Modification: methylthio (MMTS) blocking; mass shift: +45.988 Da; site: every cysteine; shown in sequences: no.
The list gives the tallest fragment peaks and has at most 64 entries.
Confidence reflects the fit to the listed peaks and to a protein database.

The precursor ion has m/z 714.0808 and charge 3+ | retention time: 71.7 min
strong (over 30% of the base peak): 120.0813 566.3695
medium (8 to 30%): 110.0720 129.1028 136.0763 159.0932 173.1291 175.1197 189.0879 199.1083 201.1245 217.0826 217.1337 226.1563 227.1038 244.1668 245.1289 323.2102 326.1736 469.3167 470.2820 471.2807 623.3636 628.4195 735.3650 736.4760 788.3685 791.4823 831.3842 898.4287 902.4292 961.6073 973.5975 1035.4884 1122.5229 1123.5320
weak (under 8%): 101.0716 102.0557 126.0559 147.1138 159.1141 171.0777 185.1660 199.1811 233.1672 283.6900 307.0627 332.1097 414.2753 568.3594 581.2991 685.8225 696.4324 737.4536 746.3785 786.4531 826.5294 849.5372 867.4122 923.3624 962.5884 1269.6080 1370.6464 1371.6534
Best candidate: QRPAGLLISNEGLYGVALLR
Probability: 90%
Chemical formula: C96H162N28O27 | Calculated monoisotopic mass: 2139.2164 Da | Backbone bonds with an ion: 5 of 19 | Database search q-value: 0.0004 | Taxon: Saccharomyces cerevisiae
Fragment assignments: 136.0763 -> immonium Y; 791.4823 -> y7; 175.1197 -> y1; 628.4195 -> y6; 623.3636 -> b6; 101.0716 -> a1; 849.5372 -> b8; 102.0557 -> immonium E

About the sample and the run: Sample from Saccharomyces cerevisiae. Experimental condition: material: mitochondria; method: Orbitrap Exploris 480, DDA positive mode. Protease for the digest: trypsin.